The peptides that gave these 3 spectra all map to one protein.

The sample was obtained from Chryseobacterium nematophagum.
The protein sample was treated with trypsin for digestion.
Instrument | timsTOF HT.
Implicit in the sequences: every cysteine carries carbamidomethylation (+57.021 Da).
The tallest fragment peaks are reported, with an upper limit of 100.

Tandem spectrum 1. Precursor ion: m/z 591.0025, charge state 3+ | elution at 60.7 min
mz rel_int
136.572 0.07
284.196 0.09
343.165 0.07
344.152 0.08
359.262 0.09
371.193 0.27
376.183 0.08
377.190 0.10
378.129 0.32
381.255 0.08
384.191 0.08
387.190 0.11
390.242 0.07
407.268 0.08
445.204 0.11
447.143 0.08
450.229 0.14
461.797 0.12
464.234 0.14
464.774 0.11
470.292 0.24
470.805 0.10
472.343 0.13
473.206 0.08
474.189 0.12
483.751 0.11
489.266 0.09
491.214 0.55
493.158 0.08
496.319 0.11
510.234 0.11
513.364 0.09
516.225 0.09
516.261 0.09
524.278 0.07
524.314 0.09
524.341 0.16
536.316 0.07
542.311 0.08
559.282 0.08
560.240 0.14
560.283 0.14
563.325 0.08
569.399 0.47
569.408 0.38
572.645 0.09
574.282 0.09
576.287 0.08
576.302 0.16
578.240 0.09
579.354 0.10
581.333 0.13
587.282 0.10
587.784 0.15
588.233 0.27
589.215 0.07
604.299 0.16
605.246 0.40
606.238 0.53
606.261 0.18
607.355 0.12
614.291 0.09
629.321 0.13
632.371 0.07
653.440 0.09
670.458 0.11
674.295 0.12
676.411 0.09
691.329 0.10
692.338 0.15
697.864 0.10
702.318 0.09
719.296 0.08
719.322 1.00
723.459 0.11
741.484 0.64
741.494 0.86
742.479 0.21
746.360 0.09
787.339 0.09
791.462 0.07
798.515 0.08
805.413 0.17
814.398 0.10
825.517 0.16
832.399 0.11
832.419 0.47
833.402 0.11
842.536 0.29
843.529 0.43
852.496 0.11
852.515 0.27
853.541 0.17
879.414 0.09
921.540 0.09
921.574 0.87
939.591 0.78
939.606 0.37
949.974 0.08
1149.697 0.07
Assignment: IN(deam)DFLDIPTATPLIVK
P(correct): 95%
Lower-ranked matches: n/a
Labelled peaks: b6 719.322; y9-H2O 921.574; y9 939.591; y7 741.484; b4 491.214; y5 569.399; internal-N(deam)DF 378.129; y8 842.536; internal-PTAT 371.193; y9^2 470.292; b5 604.299; a5 576.302; y8-NH3 825.517; y4 472.343; b4-NH3 474.189; y6 670.458; b7 832.399; b7 iso1 833.402; a6 691.329; b7-H2O 814.398; b5-NH3 587.282; y3 359.262; internal-FLDI 489.266; b4-H2O 473.206; internal-DFL 376.183; y12-NH3^2 632.371; y11-H2O 1149.697

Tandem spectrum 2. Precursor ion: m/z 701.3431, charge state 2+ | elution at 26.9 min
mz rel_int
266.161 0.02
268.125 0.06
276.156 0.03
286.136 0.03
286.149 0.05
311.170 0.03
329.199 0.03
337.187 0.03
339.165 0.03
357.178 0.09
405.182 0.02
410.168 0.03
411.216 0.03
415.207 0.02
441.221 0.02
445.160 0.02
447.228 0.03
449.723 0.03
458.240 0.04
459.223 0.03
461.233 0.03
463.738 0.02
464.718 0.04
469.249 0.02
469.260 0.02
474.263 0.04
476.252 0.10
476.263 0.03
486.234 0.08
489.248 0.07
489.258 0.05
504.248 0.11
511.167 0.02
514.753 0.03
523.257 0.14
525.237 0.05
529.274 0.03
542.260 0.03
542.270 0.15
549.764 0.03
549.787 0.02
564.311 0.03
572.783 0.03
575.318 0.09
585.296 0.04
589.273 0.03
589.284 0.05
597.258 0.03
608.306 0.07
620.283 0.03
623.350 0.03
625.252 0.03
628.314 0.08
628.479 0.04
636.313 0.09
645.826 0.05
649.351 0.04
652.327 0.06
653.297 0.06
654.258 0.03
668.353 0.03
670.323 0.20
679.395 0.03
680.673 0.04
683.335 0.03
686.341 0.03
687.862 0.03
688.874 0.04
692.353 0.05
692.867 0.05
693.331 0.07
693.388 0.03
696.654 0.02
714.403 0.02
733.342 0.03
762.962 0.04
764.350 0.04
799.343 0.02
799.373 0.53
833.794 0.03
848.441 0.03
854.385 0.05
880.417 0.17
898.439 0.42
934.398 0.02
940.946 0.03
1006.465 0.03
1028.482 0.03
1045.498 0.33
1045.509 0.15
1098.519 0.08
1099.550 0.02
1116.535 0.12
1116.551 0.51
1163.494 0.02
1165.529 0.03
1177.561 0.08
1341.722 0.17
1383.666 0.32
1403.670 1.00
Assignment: EGVAFVEQGSNHK
P(correct): 99%
Lower-ranked matches: n/a
Labelled peaks: y7 799.373; y10 1116.551; y8 898.439; y6 670.323; y8-H2O 880.417; y9 1045.509; y5 542.270; y9^2 523.257; b5 504.248; a5 476.252; b4 357.178; b5-H2O 486.234; y12-NH3^2 628.314; y11^2 608.306; y6-NH3 653.297; y6-H2O 652.327; y5-NH3 525.237; b6-H2O 585.296; y10-H2O^2 549.764; y9-NH3 1028.482; b4-H2O 339.165; b3 286.136; internal-AFVE 447.228; y8^2 449.723; y2-H2O 266.161

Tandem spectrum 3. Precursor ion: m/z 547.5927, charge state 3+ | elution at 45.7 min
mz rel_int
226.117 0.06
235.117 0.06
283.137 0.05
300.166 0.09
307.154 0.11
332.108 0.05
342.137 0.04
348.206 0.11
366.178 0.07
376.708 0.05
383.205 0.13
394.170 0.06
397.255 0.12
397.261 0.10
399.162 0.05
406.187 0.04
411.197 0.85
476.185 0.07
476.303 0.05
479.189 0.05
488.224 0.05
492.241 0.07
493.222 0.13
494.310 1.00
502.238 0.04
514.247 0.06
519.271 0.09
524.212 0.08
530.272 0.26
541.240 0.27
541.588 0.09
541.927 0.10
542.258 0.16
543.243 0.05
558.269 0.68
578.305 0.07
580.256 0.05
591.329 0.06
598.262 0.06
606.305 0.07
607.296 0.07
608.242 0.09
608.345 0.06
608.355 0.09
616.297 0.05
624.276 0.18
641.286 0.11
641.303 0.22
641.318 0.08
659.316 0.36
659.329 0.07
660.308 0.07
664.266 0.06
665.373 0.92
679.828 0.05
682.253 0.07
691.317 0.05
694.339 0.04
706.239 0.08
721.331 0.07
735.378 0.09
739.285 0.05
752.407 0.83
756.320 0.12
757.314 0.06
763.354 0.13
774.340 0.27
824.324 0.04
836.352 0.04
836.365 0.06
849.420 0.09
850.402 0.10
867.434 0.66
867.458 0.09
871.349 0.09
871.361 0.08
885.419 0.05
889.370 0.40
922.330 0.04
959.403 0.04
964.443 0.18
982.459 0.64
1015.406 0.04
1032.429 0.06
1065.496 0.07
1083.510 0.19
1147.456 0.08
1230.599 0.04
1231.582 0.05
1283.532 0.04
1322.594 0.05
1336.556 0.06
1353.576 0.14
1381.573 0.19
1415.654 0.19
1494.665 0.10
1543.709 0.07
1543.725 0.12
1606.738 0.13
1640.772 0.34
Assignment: PQGQFTDDSGNPHIK
P(correct): 99%
Lower-ranked matches: n/a
Labelled peaks: y4 494.310; y6 665.373; b4 411.197; y7 752.407; b5 558.269; y8 867.434; y9 982.459; b8 889.370; b6 659.316; precursor 1640.772; b7 774.340; b5-NH3 541.240; a5 530.272; b6-H2O 641.303; y10 1083.510; b13 1381.573; y13 1415.654; y9-H2O 964.443; y10^2 542.258; a13 1353.576; a4 383.205; y14-H2O^2 763.354; b7-H2O 756.320; y3 397.255; internal-PHI 348.206; y8-NH3 850.402; b14 1494.665; precursor-NH3^3 541.927; y8-H2O 849.420; precursor-H2O^3 541.588; y7-NH3 735.378; y5 608.355; b11 1147.456; b8-H2O 871.361; y14 1543.709; y10-H2O 1065.496; b7-NH3 757.314; b2 226.117; y5-NH3 591.329; b4-NH3 394.170; y7^2 376.708; internal-TDD 332.108; b3 283.137; y12^2 679.828; internal-GNPH 406.187; b10-H2O 1015.406

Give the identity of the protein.
DUF4843 domain-containing protein (D1632_03605, A0A3M7LHJ0).

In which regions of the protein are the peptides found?
EGVAFVEQGSNHK (39-51), INDFLDIPTATPLIVK (185-200), PQGQFTDDSGNPHIK (254-268).

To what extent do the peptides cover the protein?
Residues covered: 44; residues in the protein: 274; coverage: 16%.